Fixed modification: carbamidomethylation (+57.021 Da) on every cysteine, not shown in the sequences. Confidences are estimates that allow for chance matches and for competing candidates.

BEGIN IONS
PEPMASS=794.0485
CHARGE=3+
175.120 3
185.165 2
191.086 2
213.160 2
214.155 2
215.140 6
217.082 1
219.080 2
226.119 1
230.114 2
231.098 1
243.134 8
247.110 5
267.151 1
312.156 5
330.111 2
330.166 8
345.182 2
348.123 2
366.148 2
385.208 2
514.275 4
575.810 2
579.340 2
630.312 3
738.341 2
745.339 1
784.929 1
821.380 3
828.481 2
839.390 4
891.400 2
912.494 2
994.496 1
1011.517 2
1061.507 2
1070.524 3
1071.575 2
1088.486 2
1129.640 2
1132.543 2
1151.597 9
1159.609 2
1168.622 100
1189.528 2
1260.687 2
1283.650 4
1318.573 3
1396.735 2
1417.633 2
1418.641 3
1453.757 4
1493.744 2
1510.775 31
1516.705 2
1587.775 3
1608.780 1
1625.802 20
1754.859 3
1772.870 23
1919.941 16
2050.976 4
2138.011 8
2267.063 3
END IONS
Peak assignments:
- y1, 175.120
- internal SM-CO, 191.086
- a2, 215.140
- internal ES, 217.082
- internal SM, 219.080
- internal PGA, 226.119
- b2, 243.134
- b3-H2O, 312.156
- internal ESM-H2O, 330.111
- b3, 330.166
- internal ESM, 348.123
- internal SMF, 366.148
- y5, 514.275
- y12-H2O++, 575.810
- y11, 1071.575
- y12-NH3, 1151.597
- y12, 1168.622
- y13, 1283.650
- y14, 1396.735
- y15, 1453.757
- y16-NH3, 1493.744
- y16, 1510.775
- y17-NH3, 1608.780
- y17, 1625.802
- y18-H2O, 1754.859
- y18, 1772.870
- y19, 1919.941
- y20, 2050.976
- y21, 2138.011
- y22, 2267.063
Likeliest peptide: IESMFFDGGLDPSGGTVRPGANR
ID confidence: very high
Other possibilities: nothing close
Mods: none; Molecular formula: C102H158N30O34S; Mass error: -1.7 ppm; Bond coverage: 14 of 22; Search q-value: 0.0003; Source protein: Mandelate racemase (mdlA, A0ABY3YWK1); Residues whose order the peaks leave open: S13-R18, P19-N22

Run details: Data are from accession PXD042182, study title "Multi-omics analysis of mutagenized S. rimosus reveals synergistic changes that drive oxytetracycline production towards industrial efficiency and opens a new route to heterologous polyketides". The sample comes from Streptomyces rimosus subsp. rimosus. Conditions of this sample: material: cells. Proteins were cut into peptides with trypsin. MS used: Q Exactive HF. Multiply charged fragments may be listed at their singly charged m/z, since the data were charge-deconvoluted.